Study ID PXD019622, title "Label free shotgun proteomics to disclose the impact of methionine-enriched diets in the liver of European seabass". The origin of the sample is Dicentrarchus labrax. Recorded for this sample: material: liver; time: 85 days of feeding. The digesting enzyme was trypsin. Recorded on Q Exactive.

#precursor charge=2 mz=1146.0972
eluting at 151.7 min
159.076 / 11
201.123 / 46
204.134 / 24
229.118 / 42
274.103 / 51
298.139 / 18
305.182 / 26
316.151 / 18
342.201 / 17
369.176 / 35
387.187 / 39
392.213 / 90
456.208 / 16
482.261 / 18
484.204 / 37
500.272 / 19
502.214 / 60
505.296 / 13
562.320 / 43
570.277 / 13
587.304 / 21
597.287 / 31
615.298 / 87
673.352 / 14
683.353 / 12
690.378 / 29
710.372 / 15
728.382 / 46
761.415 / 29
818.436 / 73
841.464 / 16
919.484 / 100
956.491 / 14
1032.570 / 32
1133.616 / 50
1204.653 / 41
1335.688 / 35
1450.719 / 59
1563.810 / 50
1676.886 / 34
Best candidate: DLSADIILDMATLTGAQGISTGK
Conf.: very high, 99%
Calculated monoisotopic mass: 2290.1726 Da | Precursor error: +3.1 ppm | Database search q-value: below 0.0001 | Residues the ladder does not order: D1-L2, G22-K23
Annotation: 159.076: int. SA; 201.123: a(2); 204.134: y(2); 229.118: b(2); 274.103: int. SAD; 298.139: b(3)-H2O; 305.182: y(3); 316.151: b(3); 342.201: int. DII; 369.176: b(4)-H2O; 387.187: b(4); 392.213: y(4); 484.204: b(5)-H2O; 502.214: b(5); 505.296: y(5); 562.320: y(6); 587.304: a(6); 597.287: b(6)-H2O; 615.298: b(6); 673.352: y(7)-NH3; 690.378: y(7); 710.372: b(7)-H2O; 728.382: b(7); 761.415: y(8); 818.436: y(9); 841.464: b(8); 919.484: y(10); 956.491: b(9); 1032.570: y(11); 1133.616: y(12); 1204.653: y(13); 1335.688: y(14); 1450.719: y(15); 1563.810: y(16); 1676.886: y(17)